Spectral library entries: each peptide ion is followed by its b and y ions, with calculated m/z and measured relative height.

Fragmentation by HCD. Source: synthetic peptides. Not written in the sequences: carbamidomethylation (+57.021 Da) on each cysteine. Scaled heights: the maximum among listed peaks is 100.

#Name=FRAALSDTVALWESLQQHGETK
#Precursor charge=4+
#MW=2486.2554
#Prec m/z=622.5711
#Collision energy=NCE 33
147.113(50) <y(1)>, 248.160(40) <y(2)>, 286.145(6) <y(5)++>, 431.725(45) <b(8)++>,
434.225(22) <y(4)>, 446.251(12) <b(4)>, 470.746(9) <y(8)++>, 481.259(13) <b(9)++>,
514.262(35) <y(9)++>, 516.777(10) <b(10)++>, 559.335(36) <b(5)>, 571.283(36) <y(5)>,
578.783(38) <y(10)++>, 646.367(16) <b(6)>, 666.359(9) <b(12)++>, 671.823(92) <y(11)++>,
699.342(27) <y(6)>, 728.365(48) <y(12)++>, 761.394(72) <b(7)>, 763.884(87) <y(13)++>,
813.418(23) <y(14)++>, 827.401(27) <y(7)>, 862.442(100) <b(8)>, 940.485(14) <y(8)>,
961.510(25) <b(9)>, 1027.517(60) <y(9)>, 1027.526(60) <b(18)++>, 1032.547(36) <b(10)>,
1145.631(14) <b(11)>, 1156.559(30) <y(10)>

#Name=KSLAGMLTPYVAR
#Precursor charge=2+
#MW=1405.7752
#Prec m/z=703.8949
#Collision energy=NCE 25
175.119(76) <y(1)>, 216.134(22) <b(2)>, 400.255(40) <b(4)>, 457.277(25) <b(5)>,
588.317(37) <b(6)>, 596.331(15) <y(11)++>, 605.341(45) <y(5)>, 701.401(60) <b(7)>,
706.388(64) <y(6)>, 802.449(33) <b(8)>, 819.472(66) <y(7)>, 950.513(26) <y(8)>,
1007.534(100) <y(9)>, 1078.571(34) <y(10)>, 1191.655(25) <y(11)>, 1278.688(63) <y(12)>

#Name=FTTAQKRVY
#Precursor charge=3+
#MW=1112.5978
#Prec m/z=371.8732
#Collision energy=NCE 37
182.081(20) <y(1)>, 382.724(18) <y(6)++>, 433.248(17) <y(7)++>, 437.251(29) <y(3)>,
565.346(61) <y(4)>, 693.404(65) <y(5)>, 764.441(100) <y(6)>, 865.489(8) <y(7)>

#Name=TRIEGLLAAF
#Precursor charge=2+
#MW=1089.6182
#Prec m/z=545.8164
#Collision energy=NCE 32
166.086(70) <y(1)>, 237.123(35) <y(2)>, 258.156(1) <b(2)>, 308.160(3) <y(3)>,
335.698(4) <b(6)++>, 392.240(10) <b(7)++>, 421.245(1) <y(4)>, 427.758(4) <b(8)++>,
500.283(7) <b(4)>, 557.304(5) <b(5)>, 670.388(58) <b(6)>, 783.472(78) <b(7)>,
854.509(100) <b(8)>, 925.547(47) <b(9)>